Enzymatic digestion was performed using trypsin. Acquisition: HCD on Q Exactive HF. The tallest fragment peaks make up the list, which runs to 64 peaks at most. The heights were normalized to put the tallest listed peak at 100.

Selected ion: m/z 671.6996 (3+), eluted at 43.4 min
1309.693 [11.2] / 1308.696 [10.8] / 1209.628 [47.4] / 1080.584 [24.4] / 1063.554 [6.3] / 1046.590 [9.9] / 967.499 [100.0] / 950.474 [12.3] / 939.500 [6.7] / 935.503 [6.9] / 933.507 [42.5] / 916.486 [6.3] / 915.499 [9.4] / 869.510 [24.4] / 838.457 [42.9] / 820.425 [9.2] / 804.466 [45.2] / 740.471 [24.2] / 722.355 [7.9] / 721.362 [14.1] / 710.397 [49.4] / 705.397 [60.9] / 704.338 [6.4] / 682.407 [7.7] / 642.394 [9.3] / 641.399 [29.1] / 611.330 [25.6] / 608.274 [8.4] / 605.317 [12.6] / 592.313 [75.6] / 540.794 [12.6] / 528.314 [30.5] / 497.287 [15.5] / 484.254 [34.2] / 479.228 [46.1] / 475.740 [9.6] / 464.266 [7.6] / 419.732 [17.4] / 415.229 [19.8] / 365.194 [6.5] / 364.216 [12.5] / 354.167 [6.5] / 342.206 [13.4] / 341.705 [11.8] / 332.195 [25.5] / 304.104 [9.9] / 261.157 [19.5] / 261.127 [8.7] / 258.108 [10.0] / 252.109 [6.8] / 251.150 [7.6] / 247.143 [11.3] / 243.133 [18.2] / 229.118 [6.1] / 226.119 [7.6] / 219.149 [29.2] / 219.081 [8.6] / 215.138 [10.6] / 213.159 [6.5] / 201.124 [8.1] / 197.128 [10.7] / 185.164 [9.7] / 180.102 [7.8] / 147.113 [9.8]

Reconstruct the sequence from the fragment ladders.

The precursor appears at m/z 671.6996 with charge 3+; its neutral mass is 2012.077 Da.

y series, C-terminal end first, starting from the mass of water plus a proton (19.018):
y1 147.113: +128.095 = K
y2 261.157: +114.044 = N
y3 332.195: +71.038 = A
y4 479.228: +147.033 = M(+15.99)
y5 592.313: +113.085 = L/I
y6 705.397: +113.084 = L/I
y7 804.466: +99.069 = V
y8 933.507: +129.041 = E
y9 1046.590: +113.083 = L/I
MH+ exceeds the last y ion by 966.49, corresponding to a stretch of undetermined residues

Reading from the N-terminal end, the b series starts at a proton (1.007):
b2 247.143: +246.136 = a gap consistent with F + V
b4 497.287: +250.144 = a gap consistent with H + L/I
b5 611.330: +114.043 = N
b6 710.397: +99.067 = V
b7 838.457: +128.060 = Q
b8 967.499: +129.042 = E
b9 1080.584: +113.085 = L/I
b10 1209.628: +129.044 = E
b11 1308.696: +99.068 = V

These steps get as far as [246.136][250.144]NVQELEVLLM[+15.9949]ANK, leaving the gaps open. L = Leu or Ile.

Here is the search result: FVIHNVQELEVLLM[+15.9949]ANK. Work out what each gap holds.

- FV: calculated 246.137, observed 246.136
- IH: calculated 250.143, observed 250.144
Calculated mass 2012.076 Da; observed 2012.077 Da.

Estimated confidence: 0.99
Ions assigned:
- 147.113: y1+
- 185.164: int. VI-CO
- 201.124: int. EV-CO
- 213.159: int. VI
- 215.138: int. EL-CO
- 219.081: int. M[+15.9949]A
- 219.149: a2+
- 229.118: int. EV
- 243.133: int. EL
- 247.143: b2+
- 251.150: int. IH
- 252.109: int. HN
- 258.108: int. QE
- 261.127: int. LM[+15.9949]
- 261.157: y2+
- 332.195: y3+
- 365.194: int. IHN
- 415.229: y4-CH4SO+
- 419.732: b7++
- 475.740: b8-NH3++
- 479.228: y4+
- 484.254: b8++
- 497.287: b4+
- 528.314: y5-CH4SO+
- 540.794: b9++
- 592.313: y5+
- 605.317: b10++
- 611.330: b5+
- 641.399: y6-CH4SO+
- 682.407: a6+
- 705.397: y6+
- 710.397: b6+
- 740.471: y7-CH4SO+
- 804.466: y7+
- 838.457: b7+
- 869.510: y8-CH4SO+
- 915.499: y8-H2O+
- 916.486: y8-NH3+
- 933.507: y8+
- 939.500: a8+
- 950.474: b8-NH3+
- 967.499: b8+
- 1046.590: y9+
- 1063.554: b9-NH3+
- 1080.584: b9+
- 1209.628: b10+
- 1308.696: b11+
- 1309.693: b11+ isotope